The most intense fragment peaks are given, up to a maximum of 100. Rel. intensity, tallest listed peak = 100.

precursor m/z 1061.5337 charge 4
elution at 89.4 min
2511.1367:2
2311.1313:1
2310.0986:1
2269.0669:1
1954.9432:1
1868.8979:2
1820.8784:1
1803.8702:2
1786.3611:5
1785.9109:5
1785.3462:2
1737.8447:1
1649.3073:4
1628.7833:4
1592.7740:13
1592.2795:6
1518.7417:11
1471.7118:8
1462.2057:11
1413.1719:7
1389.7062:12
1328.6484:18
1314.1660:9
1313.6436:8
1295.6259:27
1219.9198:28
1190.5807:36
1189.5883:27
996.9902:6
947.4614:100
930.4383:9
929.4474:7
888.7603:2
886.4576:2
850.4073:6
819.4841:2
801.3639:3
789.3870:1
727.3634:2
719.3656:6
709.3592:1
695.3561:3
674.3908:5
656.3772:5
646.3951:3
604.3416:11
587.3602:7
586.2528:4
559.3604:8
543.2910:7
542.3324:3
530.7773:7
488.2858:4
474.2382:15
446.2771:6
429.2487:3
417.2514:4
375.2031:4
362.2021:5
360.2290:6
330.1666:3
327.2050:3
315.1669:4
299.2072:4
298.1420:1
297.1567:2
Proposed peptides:
1. IFVGGLSPDTPEEKIREYFGGFGEVESIELPMDNKTNK, probability 0.90
Modifications: none
Elemental formula: C190H292N46O62S
Calculated monoisotopic mass: 4242.0831 Da
Intensity explained: 67%
Protein match: Heterogeneous nuclear ribonucleoprotein D0 (Hnrnpd, Q60668)
Location: 184-221
Species: Mus musculus
Neutral mass: 4242.106 Da
Residues the ladder does not order: I1-V3, G5-L6, P8-D9, P11-F22, G23-E24, S27-I28, N34-K35, T36-K38
Peak assignments:
315.1669: int. GGLS
327.2050: int. VGGL
330.1666: int. ESI
360.2290: b3
362.2021: y3
417.2514: b4
474.2382: y8++
530.7773: y9++
559.3604: a6
587.3602: b6
604.3416: y5
646.3951: a7
656.3772: b7-H2O
674.3908: b7
695.3561: y12++
719.3656: y6
727.3634: b14-NH3++
850.4073: y7
886.4576: b9
929.4474: y8-H2O
930.4383: y8-NH3
947.4614: y8
1189.5883: y10
1190.5807: y31+++
1313.6436: b24++
1389.7062: y12
1462.2057: b27-H2O++
1518.7417: y13
1592.2795: b29++
1592.7740: b29++ M+1
1628.7833: y28++
1785.3462: y31++
1803.8702: y16
1868.8979: b34-NH3++

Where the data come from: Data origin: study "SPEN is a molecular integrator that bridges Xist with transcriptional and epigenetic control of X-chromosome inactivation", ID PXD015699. The specimen is from Mus musculus. Digestion of the proteins employed trypsin. Fragmentation was carried out by HCD, with Q Exactive HF-X as the instrument.